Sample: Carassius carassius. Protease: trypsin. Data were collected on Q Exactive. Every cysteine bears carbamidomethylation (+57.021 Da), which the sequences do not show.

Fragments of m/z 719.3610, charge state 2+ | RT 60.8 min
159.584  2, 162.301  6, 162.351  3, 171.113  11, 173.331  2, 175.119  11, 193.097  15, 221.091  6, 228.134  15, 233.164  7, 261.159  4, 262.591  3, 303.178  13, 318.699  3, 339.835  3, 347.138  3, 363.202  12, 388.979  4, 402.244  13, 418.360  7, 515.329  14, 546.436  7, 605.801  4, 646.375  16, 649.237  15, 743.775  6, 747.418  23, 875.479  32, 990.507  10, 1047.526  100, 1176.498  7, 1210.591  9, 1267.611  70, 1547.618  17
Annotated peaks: 171.11 b2, 175.12 y1, 193.10 internal GY-CO, 221.09 internal GY, 228.13 b3, 303.18 y2, 402.24 y3, 515.33 y4, 605.80 y10++, 646.38 y5, 747.42 y6, 875.48 y7, 990.51 y8, 1047.53 y9, 1210.59 y10, 1267.61 y11
Best hit: AVGYGDQTMLVQR [very strong, 99%]
Calculated monoisotopic mass: 1436.7082 Da
Precursor mass error: -0.5 ppm
Cleavages seen: 11 of 12
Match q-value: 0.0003
Measured neutral mass: 1436.707 Da
Order not shown by the fragments: A1-V2